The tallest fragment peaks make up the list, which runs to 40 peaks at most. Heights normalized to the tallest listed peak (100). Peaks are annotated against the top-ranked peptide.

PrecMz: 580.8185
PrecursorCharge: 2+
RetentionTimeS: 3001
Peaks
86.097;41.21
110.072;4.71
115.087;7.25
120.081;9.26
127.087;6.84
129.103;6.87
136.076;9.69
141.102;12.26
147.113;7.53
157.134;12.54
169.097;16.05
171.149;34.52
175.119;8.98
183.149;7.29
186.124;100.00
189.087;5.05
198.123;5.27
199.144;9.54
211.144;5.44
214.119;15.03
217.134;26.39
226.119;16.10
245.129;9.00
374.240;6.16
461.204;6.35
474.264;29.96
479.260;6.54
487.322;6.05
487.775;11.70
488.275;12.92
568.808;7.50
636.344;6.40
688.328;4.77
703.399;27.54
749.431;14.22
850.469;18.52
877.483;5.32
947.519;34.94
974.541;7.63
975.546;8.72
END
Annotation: 147.113 y(1) +K, 374.240 y(3) +NL, 487.322 y(4) +L, 703.399 y(6) +SE, 850.469 y(7) +F, 947.519 y(8) +P, 474.264 y(8)++, 214.119 b(2) +NV, 129.103 y(1)-H2O, 186.124 a(2), 217.134 int(PF-CO), 245.129 int(PF), 461.204 int(PFSE), 688.328 int(PFSELN), 86.097 imm(L/I), 120.081 imm(F)
Potential peptides:
* NVPFSELNLK [very high]
PTMs: none
Chemical formula: C53H85N13O16
Calculated mass: 1159.6237 Da
Precursor error: -1.1 ppm
Explained intensity: 59%
Backbone bonds with an ion: 6 of 9
Protein: Zinc finger protein 638 (ZNF638, Q14966)
Protein's organism: Homo sapiens
Order not fixed by the main ion series: N1-V2, S5-E6, N8-L9

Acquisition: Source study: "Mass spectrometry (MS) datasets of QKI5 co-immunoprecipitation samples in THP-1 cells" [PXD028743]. Sample origin: Homo sapiens. Protease: trypsin. Instrument = Q Exactive; fragmentation = HCD.